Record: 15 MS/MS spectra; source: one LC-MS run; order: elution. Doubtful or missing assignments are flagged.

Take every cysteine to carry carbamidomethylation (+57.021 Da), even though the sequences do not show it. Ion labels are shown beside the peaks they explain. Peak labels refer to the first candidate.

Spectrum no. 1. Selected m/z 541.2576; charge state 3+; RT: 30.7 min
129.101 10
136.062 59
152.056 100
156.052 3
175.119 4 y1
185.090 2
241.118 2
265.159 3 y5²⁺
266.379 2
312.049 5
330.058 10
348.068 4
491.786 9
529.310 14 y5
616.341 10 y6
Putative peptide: SGKSPSPS[Phospho]PTSPGSLR, probability 20%; else SGKSPS[Phospho]PSPTSPGSLR, probability 20%; else SGKS[Phospho]PSPSPTSPGSLR, probability 15%

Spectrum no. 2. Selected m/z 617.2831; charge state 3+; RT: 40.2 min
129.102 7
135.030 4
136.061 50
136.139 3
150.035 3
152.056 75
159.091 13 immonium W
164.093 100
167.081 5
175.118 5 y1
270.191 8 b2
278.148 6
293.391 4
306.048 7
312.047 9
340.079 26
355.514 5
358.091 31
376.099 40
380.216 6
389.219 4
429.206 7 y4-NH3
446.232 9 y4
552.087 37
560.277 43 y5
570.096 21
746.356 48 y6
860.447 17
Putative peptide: RLSKS[Phospho]S[Phospho]ATLWNSPSR, probability 20%; else RLS[Phospho]KSS[Phospho]ATLWNSPSR, probability 15%; else RLS[Phospho]KS[Phospho]SATLWNSPSR, probability 15%; else RLSKS[Phospho]SAT[Phospho]LWNSPSR, probability 15%

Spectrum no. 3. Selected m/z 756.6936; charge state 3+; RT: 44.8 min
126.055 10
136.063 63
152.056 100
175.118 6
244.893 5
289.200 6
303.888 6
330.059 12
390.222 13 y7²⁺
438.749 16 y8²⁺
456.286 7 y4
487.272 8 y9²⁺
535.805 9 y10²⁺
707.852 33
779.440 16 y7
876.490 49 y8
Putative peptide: YSTLHTQS[Phospho]AEPPPPPEPARI, probability 30%; else YS[Phospho]TLHTQSAEPPPPPEPARI, probability 30%; else YSTLHT[Phospho]QSAEPPPPPEPARI, probability 15%; else YST[Phospho]LHTQSAEPPPPPEPARI, probability 15%

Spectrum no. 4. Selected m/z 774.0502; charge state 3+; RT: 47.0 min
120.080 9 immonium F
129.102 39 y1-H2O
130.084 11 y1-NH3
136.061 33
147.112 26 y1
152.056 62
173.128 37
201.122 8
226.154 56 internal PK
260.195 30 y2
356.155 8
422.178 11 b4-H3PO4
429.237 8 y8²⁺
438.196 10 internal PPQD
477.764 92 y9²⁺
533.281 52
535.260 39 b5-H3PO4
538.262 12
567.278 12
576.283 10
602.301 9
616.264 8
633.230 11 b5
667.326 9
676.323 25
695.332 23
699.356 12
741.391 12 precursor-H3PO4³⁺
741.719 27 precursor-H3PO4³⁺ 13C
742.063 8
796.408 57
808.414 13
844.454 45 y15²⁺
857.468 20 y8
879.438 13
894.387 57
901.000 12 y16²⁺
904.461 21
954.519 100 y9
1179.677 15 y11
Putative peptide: S[Phospho]QSHLPYFTPKPPQDSAVIK, probability 60%; else SQS[Phospho]HLPYFTPKPPQDSAVIK, probability 30%

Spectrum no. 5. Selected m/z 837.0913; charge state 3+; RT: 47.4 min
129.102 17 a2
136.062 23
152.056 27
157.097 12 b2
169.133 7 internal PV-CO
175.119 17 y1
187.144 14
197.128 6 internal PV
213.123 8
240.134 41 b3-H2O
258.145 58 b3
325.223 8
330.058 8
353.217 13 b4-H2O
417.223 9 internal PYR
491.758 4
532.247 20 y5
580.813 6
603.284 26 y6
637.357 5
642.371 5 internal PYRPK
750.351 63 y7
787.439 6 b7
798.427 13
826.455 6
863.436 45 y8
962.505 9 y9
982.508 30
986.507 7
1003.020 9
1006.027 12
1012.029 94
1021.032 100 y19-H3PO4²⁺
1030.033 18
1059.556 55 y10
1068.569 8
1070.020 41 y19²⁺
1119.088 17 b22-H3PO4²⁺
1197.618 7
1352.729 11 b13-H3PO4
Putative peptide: GVTIPYRPKPSSS[Phospho]PVIFAGGQDR, probability 70%; else GVTIPYRPKPS[Phospho]SSPVIFAGGQDR, probability 15%; else GVTIPYRPKPSS[Phospho]SPVIFAGGQDR, probability 10%

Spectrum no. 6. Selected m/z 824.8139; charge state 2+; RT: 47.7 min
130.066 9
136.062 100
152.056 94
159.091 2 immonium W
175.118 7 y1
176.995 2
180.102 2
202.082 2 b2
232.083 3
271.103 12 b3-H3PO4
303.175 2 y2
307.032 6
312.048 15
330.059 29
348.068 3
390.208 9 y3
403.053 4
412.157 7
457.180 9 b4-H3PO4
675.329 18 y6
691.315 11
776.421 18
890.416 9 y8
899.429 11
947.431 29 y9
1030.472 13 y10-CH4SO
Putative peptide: SNS[Phospho]WM[Oxidation]GSQGPMSQR, probability 95%

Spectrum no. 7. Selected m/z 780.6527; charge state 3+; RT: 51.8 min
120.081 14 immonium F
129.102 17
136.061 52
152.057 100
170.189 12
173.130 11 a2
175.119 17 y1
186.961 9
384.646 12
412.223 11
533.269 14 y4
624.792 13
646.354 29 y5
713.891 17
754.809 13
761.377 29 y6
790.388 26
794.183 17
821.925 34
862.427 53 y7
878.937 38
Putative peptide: SLHGEFS[Phospho]ASDS[Phospho]SLTDIQETR, probability 10%; else SLHGEFS[Phospho]AS[Phospho]DSSLTDIQETR, probability 10%; else S[Phospho]LHGEFSASDS[Phospho]SLTDIQETR, probability 10%; else SLHGEFSAS[Phospho]DS[Phospho]SLTDIQETR, probability 10%

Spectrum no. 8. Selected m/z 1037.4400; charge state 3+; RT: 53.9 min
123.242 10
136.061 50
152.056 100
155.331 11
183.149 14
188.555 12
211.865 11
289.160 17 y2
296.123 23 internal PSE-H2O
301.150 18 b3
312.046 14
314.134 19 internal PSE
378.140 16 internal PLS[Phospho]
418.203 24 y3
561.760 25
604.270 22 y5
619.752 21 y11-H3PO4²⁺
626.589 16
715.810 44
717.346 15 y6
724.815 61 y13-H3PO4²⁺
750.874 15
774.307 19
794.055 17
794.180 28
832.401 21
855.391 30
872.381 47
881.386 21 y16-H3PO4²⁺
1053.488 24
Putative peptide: NSVDTATSSSLSTPSEPLS[Phospho]PTSS[Phospho]LGEERN, probability 45%; else NSVDTATSSSLSTPSEPLS[Phospho]PTS[Phospho]SLGEERN, probability 15%; else NSVDTATSSSLSTPSEPLSPTS[Phospho]S[Phospho]LGEERN, probability 10%; else NSVDTATSSSLSTPSEPLS[Phospho]PT[Phospho]SSLGEERN, probability 10%

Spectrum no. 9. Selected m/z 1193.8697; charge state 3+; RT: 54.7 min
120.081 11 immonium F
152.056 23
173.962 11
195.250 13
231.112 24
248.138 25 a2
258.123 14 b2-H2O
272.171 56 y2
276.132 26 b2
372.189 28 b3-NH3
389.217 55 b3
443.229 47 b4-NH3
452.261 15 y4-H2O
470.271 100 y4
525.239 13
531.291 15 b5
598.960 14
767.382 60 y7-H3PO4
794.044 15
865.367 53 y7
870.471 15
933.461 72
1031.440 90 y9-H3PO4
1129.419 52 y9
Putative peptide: QFIAAQNLGPASGHGTPASSPSSSSLPS[Phospho]PMS[Phospho]PTPR, probability 50%; else QFIAAQNLGPASGHGTPASSPSSSSLPS[Phospho]PMSPT[Phospho]PR, probability 5%

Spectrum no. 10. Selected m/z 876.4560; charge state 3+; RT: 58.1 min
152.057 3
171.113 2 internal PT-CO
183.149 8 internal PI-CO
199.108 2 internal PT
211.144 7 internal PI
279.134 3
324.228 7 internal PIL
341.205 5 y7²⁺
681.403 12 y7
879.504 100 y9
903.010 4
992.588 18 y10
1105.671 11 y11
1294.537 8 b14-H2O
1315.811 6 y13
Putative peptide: VRASLDSAGGSGSS[Phospho]PILLPTPVVGGPR, probability 25%; else VRAS[Phospho]LDSAGGSGSSPILLPTPVVGGPR, probability 10%; else VRASLDS[Phospho]AGGSGSSPILLPTPVVGGPR, probability 10%; else VRASLDSAGGS[Phospho]GSSPILLPTPVVGGPR, probability 10%

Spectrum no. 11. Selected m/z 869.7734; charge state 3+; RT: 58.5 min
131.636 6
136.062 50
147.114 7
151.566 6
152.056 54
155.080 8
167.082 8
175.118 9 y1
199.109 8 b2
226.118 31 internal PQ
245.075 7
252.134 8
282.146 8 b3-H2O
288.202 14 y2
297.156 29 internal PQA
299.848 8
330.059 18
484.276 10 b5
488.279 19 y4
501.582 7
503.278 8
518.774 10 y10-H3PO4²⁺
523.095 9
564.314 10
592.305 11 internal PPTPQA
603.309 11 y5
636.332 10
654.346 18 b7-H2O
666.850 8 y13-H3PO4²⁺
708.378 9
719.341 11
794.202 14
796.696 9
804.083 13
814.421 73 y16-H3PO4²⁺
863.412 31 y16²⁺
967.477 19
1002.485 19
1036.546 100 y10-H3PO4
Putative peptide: TPTLASTPIPPTPQAPS[Phospho]PAVDAEIR, probability 90%

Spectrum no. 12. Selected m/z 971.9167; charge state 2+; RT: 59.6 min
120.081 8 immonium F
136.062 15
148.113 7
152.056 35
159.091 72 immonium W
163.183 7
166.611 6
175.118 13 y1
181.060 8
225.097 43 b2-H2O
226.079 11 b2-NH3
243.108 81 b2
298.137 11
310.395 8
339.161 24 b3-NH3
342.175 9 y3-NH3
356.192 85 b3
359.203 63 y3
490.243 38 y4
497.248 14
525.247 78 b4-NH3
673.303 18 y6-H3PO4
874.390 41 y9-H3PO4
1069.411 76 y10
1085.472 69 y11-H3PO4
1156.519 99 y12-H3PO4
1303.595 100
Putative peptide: QNLWFANPGGSNS[Phospho]MPSR, probability 80%; else QNLWFANPGGS[Phospho]NSMPSR, probability 20%

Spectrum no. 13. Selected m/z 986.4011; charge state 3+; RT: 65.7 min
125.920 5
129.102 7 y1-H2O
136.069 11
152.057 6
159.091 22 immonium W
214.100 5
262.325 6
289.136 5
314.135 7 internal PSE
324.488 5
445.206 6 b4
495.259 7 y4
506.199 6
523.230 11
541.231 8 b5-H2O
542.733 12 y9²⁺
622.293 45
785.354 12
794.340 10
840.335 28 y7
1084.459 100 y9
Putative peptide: TSQQNVYNPSEGST[Phospho]WNPFDDDNFSK, probability 15%; else TSQQNVYNPSEGS[Phospho]TWNPFDDDNFSK, probability 15%; else TSQQNVYNPS[Phospho]EGSTWNPFDDDNFSK, probability 15%; else TSQQNVY[Phospho]NPSEGSTWNPFDDDNFSK, probability 5%

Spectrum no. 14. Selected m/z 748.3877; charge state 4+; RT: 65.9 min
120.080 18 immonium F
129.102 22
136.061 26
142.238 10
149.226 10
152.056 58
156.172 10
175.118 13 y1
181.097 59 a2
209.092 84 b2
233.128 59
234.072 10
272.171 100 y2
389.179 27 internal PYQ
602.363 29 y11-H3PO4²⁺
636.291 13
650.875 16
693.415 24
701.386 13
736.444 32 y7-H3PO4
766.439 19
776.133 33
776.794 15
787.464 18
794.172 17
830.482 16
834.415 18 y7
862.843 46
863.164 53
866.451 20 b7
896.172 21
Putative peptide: [Gln->pyro-Glu]-QPPYQLRPSLFVLS[Phospho]PIKEPAKVS[Phospho]PR, probability 70%; else [Gln->pyro-Glu]-QPPYQLRPS[Phospho]LFVLSPIKEPAKVS[Phospho]PR, probability 20%

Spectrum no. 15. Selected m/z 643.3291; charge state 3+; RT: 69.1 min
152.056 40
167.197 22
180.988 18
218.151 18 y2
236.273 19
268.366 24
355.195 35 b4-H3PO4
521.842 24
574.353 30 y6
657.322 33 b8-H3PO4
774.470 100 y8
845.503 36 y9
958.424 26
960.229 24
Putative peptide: S[Phospho]ATLSGSATNLASLTAALAK, probability 40%; else SAT[Phospho]LSGSATNLASLTAALAK, probability 15%; else SATLSGS[Phospho]ATNLASLTAALAK, probability 15%; else SATLS[Phospho]GSATNLASLTAALAK, probability 10%

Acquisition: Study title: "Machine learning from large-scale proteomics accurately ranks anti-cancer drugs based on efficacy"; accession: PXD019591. In terms of species, the sample is from Homo sapiens. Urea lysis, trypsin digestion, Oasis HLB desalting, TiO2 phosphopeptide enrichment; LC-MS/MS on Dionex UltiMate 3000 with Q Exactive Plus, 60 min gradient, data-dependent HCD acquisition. Sample details: material: cancer cell line. Proteolysis was carried out with trypsin. Acquisition was done on Q Exactive Plus.